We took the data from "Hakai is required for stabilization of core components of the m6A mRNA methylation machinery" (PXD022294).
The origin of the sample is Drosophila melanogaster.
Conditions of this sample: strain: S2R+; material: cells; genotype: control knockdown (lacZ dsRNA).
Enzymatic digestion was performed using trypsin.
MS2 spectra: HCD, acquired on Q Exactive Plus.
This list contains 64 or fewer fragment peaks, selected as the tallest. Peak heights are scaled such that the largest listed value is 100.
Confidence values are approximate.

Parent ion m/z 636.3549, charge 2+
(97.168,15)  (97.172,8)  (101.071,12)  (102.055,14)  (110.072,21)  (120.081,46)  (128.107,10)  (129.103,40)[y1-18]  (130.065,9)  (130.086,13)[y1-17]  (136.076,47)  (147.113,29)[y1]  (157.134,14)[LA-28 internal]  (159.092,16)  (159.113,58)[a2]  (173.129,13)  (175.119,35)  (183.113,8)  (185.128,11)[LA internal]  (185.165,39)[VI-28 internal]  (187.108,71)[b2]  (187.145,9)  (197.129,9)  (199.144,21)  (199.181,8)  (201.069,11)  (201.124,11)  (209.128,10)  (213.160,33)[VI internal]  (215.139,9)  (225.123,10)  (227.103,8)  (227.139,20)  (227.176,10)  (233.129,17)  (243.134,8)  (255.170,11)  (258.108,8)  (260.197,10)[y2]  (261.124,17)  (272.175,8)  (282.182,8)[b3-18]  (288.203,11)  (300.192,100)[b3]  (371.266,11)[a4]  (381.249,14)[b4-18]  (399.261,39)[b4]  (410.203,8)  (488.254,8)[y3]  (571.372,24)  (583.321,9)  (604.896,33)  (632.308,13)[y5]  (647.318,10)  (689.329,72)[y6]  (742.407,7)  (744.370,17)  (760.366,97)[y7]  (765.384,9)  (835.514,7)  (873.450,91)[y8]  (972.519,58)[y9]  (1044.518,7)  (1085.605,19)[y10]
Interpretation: SVIVLAGGSC(+125.05)LK
Estimated probability: 99%
Molecular formula: C56H98N14O17S; Monoisotopic mass: 1270.6955 Da; Precursor error: -0.2 ppm; Share of listed intensity explained: 58%; Protein match: E3 ubiquitin-protein ligase hyd (hyd, P51592); Location: 2218-2229; Stretches of unproven order: S1-V2, G8-S9